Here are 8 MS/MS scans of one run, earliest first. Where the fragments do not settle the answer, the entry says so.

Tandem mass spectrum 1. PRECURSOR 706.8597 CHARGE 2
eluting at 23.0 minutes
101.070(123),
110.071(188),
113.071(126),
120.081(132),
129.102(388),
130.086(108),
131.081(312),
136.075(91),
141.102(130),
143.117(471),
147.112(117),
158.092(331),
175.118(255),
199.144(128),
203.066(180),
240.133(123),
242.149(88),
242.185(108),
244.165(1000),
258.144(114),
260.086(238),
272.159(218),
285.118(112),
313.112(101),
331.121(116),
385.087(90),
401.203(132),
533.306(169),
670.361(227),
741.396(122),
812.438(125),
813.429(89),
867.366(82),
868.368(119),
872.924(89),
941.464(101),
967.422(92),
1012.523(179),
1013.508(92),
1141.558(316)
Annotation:
244.165  a2
158.092  y1-NH3
1141.558  y11
131.081  a1
175.118  y1
670.361  y6
272.159  b2
110.071  immonium H
1012.523  y10
533.306  y5
401.203  b3
812.438  y8
240.133  int(GTV-H2O)
741.396  y7
258.144  int(GTV)
941.464  y9
Peptide call: [+57.0215]-TIEAEAAHGTVTR, 0.60; something unlisted, 0.40

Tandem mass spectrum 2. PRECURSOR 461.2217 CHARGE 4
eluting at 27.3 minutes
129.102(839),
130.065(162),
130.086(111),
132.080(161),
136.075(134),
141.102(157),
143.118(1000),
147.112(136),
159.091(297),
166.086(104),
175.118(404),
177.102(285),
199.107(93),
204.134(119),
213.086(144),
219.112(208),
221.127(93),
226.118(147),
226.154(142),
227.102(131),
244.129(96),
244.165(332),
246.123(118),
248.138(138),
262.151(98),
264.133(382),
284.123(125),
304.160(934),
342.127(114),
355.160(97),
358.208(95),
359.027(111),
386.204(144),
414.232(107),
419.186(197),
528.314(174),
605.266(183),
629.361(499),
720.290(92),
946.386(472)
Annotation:
143.118  a1
304.160  y2
946.386  y7
175.118  y1
159.091  immonium W
419.186  y3
605.266  y4
141.102  b2-H2O++
386.204  int(DAAK)
213.086  int(DP)
226.154  int(KP)
227.102  int(PE)
284.123  int(PDA)
342.127  int(PED)
414.232  b3
355.160  int(PDAA)
244.129  int(KD)
199.107  b3-NH3++
720.290  y5
Peptide call: [+57.0215]-IKDPDAAKPEDWDER, 0.75; something unlisted, 0.25

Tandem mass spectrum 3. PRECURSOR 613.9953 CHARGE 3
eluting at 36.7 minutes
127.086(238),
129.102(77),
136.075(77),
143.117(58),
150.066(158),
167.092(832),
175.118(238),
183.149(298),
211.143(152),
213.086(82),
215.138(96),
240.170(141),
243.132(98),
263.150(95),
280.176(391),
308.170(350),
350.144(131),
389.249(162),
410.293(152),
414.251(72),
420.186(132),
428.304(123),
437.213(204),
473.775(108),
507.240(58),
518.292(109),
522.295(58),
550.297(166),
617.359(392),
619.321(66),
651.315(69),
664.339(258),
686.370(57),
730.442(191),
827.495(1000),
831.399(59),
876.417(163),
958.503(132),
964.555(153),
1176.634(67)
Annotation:
827.495  y7
167.092  a1
617.359  y5
280.176  a2
308.170  b2
183.149  int(PI-CO)
664.339  b5
175.118  y1
437.213  b3
730.442  y6
550.297  b4
876.417  b7
389.249  y3
964.555  y8
211.143  int(PI)
350.144  int(PDH)
518.292  y4
473.775  y8-H2O++
243.132  int(LE)
215.138  int(TL)
213.086  int(PD)
414.251  y7++
1176.634  y10
507.240  b8++
Peptide call: [+57.0215]-HLEINPDHPIVETLR, 0.50; H[+57.0215]LEINPDHPIVETLR, 0.20; something unlisted, 0.30
Same sequence; the site is what is uncertain.

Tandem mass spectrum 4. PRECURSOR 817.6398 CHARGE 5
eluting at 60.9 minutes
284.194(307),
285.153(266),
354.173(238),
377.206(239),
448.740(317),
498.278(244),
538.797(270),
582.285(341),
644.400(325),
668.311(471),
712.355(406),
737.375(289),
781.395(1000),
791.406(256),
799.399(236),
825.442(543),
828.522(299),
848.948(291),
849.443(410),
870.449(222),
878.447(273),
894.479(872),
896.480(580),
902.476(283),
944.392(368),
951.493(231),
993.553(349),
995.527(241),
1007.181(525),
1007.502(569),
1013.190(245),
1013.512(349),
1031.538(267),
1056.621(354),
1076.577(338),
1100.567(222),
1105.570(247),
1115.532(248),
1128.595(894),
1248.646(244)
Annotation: no ion series assigned
Peptide call: none found

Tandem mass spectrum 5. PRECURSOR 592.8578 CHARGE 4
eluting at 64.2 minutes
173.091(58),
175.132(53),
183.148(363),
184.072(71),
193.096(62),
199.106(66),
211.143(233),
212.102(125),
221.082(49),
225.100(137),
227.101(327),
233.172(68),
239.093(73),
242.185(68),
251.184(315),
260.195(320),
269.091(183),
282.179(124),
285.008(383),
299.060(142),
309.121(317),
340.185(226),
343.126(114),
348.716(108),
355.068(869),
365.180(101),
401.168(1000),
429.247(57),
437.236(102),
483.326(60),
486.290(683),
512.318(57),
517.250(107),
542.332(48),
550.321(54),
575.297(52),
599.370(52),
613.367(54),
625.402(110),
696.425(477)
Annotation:
486.290  y4
696.425  y6
260.195  y2
340.185  int(LPE)
212.102  b3-H2O
282.179  int(PLA)
348.716  y6++
437.236  int(PLPE)
242.185  y2-H2O
173.091  b2
429.247  int(PLAF)
550.321  int(PLPEI)
613.367  int(PLAFIA)
599.370  y5
542.332  int(PLAFI)
Peptide call: ATGYPLAFIAAKIALGIPLPEIK via the M+1 peak, 0.60; something unlisted, 0.40

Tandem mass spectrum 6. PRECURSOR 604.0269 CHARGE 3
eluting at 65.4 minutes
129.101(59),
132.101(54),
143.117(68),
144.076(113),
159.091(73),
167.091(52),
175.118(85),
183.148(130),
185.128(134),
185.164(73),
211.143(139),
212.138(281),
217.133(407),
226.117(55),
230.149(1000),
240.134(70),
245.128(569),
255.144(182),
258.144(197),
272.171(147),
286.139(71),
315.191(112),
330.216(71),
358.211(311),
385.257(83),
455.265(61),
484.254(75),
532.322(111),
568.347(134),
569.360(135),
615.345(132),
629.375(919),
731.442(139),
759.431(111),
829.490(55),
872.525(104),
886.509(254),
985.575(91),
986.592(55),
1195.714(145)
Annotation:
230.149  a2
629.375  y5
245.128  int(PF)
217.133  int(PF-CO)
358.211  int(LPF)
886.509  y8
258.144  b2
255.144  y2-NH3
272.171  y2
1195.714  y11
211.143  int(LP)
568.347  int(PFLPL)
615.345  b5
183.148  int(LP-CO)
315.191  y5++
532.322  y4
985.575  y9
175.118  y1
385.257  y3
484.254  b4-H2O
240.134  b2-H2O
455.265  int(PFLP)
829.490  y7
Peptide call: [+57.0215]-SLPFLPLVGSLPFLPR, 0.70; something unlisted, 0.30

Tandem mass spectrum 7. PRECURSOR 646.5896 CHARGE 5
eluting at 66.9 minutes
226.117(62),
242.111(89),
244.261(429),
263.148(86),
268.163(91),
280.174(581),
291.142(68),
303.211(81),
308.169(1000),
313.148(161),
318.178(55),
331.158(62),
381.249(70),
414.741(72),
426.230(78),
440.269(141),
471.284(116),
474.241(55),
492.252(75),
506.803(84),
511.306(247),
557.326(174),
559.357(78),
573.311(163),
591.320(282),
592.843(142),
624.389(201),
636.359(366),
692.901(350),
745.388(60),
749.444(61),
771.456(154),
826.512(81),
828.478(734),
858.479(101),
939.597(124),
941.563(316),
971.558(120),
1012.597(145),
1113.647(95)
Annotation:
308.169  b2
828.478  y7
280.174  a2
636.359  y12++
692.901  y13++
941.563  y8
591.320  b5
511.306  y4
624.389  y5
557.326  y10++
573.311  b5-H2O
771.456  y6
1012.597  y9
592.843  y11++
440.269  y3
971.558  b9
471.284  y8++
858.479  b8
1113.647  y10
268.163  int(PGL)
506.803  y9++
303.211  y2
492.252  b4
414.741  y7++
381.249  int(PGLL)
331.158  int(SATA)
749.444  y14++
745.388  b7
474.241  b4-H2O
318.178  int(LFG)
Peptide call: [+57.0215]-HLPSVPGLLKLFGLTTILSATALGFLAHKR, 0.40; something unlisted, 0.60

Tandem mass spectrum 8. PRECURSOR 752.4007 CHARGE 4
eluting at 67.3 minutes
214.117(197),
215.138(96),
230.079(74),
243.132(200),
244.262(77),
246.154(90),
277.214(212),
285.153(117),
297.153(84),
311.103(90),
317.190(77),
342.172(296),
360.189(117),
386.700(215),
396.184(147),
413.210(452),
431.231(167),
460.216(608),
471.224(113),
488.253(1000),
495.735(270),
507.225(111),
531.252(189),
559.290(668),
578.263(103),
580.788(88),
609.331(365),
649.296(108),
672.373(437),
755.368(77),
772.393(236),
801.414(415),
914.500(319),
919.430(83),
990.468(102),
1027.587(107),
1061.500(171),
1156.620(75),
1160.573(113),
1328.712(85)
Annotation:
488.253  y5
559.290  y6
413.210  b5
672.373  y7
801.414  y8
609.331  b7
914.500  y9
342.172  b4
772.393  b8
243.132  int(LE)
214.117  b2
1061.500  b11
431.231  y4
360.189  int(PVY)
285.153  b3
471.224  y5-NH3
1160.573  b12
507.225  int(PVYM[+15.9949])
649.296  int(PVYM[+15.9949]AA)
1027.587  y10
578.263  int(PVYM[+15.9949]A)
990.468  b10
215.138  int(LT)
311.103  int(YM[+15.9949])
246.154  y2
1328.712  y13
297.153  int(AGAP)
919.430  b9
317.190  y3
1156.620  y11
Peptide call: [+57.0215]-VGAGAPVYM[+15.9949]AAVLEYLTAEILELAGNAAR, 0.40; something unlisted, 0.60

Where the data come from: Runs compare knockout and wild-type samples across two acquisition batches. The later batch pairs liver and lung samples from individual knockout and wild-type animals; the earlier batch splits samples into H and L groups. Sample conditions: genotype: wild type. Peptides were generated by digestion with trypsin. Fragmentation: HCD.